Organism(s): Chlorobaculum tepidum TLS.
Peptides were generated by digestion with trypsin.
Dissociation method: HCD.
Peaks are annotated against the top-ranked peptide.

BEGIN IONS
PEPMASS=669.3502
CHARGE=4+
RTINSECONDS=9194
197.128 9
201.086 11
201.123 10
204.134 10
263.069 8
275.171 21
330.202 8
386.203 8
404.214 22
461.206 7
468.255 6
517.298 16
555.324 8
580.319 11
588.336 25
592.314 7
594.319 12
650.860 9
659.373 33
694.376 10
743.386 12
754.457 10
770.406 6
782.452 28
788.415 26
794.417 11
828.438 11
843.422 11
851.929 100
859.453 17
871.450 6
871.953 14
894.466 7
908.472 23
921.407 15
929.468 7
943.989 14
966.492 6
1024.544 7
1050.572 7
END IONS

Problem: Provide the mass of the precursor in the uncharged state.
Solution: 2673.372 Da, i.e. (m/z − 1.00728) × 4.

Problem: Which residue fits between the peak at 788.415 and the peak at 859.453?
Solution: A difference of 71.038 is observed; it matches alanine (A), residue mass 71.037.

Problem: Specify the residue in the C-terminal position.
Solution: K, that is, lysine.

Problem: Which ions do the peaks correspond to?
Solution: b16^2+ 851.93, y7 659.37, b7 782.45, y8 788.42, y6 588.34, b17^2+ 908.47, y4 404.21, y3 275.17, y9 859.45, y5 517.30, b18^2+ 943.99, b11^2+ 594.32, internal AE 201.09, b25^3+ 843.42, b15^2+ 794.42, a7 754.46, internal LS 201.12, y2 204.13, b13^2+ 694.38, b12^2+ 650.86, y4-H2O 386.20, b5 555.32, b10 1050.57, y8-H2O 770.41

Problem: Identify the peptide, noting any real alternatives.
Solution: ARDLVNLPGNHLSAEDLAEAAIEAGK - 0.99

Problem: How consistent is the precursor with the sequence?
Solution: The m/z calculates to 669.3503, so the error is -0.2 ppm.

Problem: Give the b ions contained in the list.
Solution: b5, b7, b10, b11, b12, b13, b15, b16, b17, b18 and b25.

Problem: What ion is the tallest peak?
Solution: m/z 851.929 is labelled b16^2+, which refers to the first 16 residues (ARDLVNLPGNHLSAED), charge 2+.